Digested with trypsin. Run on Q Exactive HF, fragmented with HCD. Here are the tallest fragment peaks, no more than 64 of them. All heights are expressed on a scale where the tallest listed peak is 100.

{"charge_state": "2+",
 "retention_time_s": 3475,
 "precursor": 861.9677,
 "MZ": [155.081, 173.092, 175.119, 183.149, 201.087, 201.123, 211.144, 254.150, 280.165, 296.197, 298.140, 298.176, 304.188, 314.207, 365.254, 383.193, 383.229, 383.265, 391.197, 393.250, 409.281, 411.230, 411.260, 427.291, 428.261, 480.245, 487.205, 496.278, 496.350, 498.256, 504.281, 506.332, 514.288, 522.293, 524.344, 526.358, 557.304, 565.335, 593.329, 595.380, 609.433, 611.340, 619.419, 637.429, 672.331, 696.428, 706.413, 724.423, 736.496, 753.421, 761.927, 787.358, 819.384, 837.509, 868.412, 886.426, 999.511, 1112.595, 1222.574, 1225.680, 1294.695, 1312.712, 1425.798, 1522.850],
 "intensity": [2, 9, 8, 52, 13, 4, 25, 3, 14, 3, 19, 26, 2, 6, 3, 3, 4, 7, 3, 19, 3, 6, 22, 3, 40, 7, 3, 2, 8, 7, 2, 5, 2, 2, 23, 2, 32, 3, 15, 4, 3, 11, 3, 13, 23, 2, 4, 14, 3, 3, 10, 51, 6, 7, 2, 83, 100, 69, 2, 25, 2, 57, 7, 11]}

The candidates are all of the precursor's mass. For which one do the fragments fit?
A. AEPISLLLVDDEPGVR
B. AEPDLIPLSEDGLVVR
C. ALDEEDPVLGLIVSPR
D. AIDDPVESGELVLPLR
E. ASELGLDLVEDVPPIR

AEPISLLLVDDEPGVR, choice A.

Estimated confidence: very high
Peak annotations:
mz,ion
999.511,y9
886.426,y8
1112.595,y10
1312.712,y12
183.149,internal PI-CO
787.358,y7
428.261,y4
557.304,y5
298.176,internal PIS
211.144,internal PI
1225.680,y11
524.344,internal PISLL
672.331,y6
411.260,internal PISL
298.140,b3
593.329,b6-H2O
280.165,internal PIS-H2O
724.423,b7
637.429,internal PISLLL
201.087,b2
1522.850,y14
611.340,b6
761.927,y14++
173.092,a2
175.119,y1
837.509,b8
480.245,b5-H2O
1425.798,y13
498.256,b5
314.207,internal ISL
706.413,b7-H2O
201.123,internal IS
427.291,internal ISLL
383.193,internal EPGV
254.150,internal PGV
296.197,internal ISL-H2O
753.421,y14-NH3++
696.428,a7
1294.695,y12-H2O
155.081,internal PG
868.412,y8-H2O